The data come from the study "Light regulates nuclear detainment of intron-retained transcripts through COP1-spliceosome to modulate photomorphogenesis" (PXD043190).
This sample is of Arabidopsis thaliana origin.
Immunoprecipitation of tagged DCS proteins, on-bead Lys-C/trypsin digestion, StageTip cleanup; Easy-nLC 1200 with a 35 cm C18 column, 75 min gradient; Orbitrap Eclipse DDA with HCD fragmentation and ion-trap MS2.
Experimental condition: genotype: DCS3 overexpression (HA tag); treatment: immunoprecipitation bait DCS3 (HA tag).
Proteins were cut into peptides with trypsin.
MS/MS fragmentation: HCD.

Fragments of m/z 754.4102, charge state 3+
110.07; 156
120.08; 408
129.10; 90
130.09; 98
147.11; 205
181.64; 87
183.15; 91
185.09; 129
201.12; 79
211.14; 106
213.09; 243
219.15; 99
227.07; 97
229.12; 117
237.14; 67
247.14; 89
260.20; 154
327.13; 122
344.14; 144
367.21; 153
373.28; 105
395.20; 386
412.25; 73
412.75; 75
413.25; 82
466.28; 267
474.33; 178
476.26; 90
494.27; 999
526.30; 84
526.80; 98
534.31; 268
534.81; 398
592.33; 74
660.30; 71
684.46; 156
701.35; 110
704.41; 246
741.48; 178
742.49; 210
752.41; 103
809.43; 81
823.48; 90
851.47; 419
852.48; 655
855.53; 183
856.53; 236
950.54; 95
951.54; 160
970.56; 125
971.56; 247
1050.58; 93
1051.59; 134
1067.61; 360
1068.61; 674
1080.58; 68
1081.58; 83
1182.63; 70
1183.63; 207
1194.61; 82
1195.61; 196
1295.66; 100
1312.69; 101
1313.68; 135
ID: GSLHVPLFVEDPDNGPITLLK - 0.99
Calculated mass: 2260.2103 Da; Precursor error: -0.7 ppm; Explained intensity: 60%; Bond coverage: 15 of 20; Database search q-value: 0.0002; Order not fixed by the main ion series: G1-H4, P6-L7, P16-I17
Matched peaks:
| m/z | ion |
|---|---|
| 147.11 | y1 |
| 260.20 | y2 |
| 373.28 | y3 |
| 474.33 | y4 |
| 684.46 | y6 |
| 741.48 | y7 |
| 855.53 | y8 |
| 970.56 | y9 |
| 1067.61 | y10 |
| 534.31 | y10++ |
| 1182.63 | y11 |
| 395.20 | b4 |
| 494.27 | b5 |
| 704.41 | b7 |
| 851.47 | b8 |
| 950.54 | b9 |
| 1194.61 | b11 |
| 129.10 | y1-H2O |
| 130.09 | y1-NH3 |
| 1050.58 | y10-NH3 |
| 476.26 | b5-H2O |
| 367.21 | a4 |
| 466.28 | a5 |
| 823.48 | a8 |
| 183.15 | int. PL-CO |
| 185.09 | int. DP-CO |
| 201.12 | int. SL |
| 211.14 | int. PL |
| 213.09 | int. DP |
| 219.15 | int. FV-CO |
| 229.12 | int. VE |
| 237.14 | int. HV |
| 247.14 | int. FV |
| 327.13 | int. PDN |
| 344.14 | int. VED |
| 110.07 | H immonium |
| 120.08 | F immonium |